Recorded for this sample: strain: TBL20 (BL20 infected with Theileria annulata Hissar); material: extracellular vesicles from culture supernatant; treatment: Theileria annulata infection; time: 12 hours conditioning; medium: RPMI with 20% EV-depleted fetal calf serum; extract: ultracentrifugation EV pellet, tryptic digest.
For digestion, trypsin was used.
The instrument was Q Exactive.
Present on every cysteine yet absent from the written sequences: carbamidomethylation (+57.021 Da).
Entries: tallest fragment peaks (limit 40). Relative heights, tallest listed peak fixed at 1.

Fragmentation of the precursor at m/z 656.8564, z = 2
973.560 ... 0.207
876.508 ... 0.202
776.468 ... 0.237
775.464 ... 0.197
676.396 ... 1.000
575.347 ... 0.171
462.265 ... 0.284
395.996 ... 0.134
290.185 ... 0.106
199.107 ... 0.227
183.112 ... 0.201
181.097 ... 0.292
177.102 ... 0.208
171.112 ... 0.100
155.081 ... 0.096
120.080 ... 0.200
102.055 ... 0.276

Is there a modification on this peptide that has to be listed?
Yes, record cyclisation to pyroglutamate on the N-terminus.

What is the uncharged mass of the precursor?
Using (m/z − 1.00728) × 2, the mass is 1311.698 Da.

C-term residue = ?
Arginine, written R.

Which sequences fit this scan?
1. (pyro)-QVEPTVTISLSR, high, 99%

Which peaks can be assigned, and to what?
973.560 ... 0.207 [y9]
876.508 ... 0.202 [y8]
776.468 ... 0.237 [unknown]
775.464 ... 0.197 [y7]
676.396 ... 1.000 [y6]
575.347 ... 0.171 [y5]
462.265 ... 0.284 [y4]
395.996 ... 0.134 [unknown]
290.185 ... 0.106 [unknown]
199.107 ... 0.227 [internal-PT]
183.112 ... 0.201 [a2]
181.097 ... 0.292 [internal-PT-H2O]
177.102 ... 0.208 [unknown]
171.112 ... 0.100 [internal-PT-CO]
155.081 ... 0.096 [unknown]
120.080 ... 0.200 [unknown]
102.055 ... 0.276 [Imm-E]

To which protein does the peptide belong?
Major histocompatibility complex, class II, DQ beta (BOLA-DQB, F6QZ69), residues 126 to 137.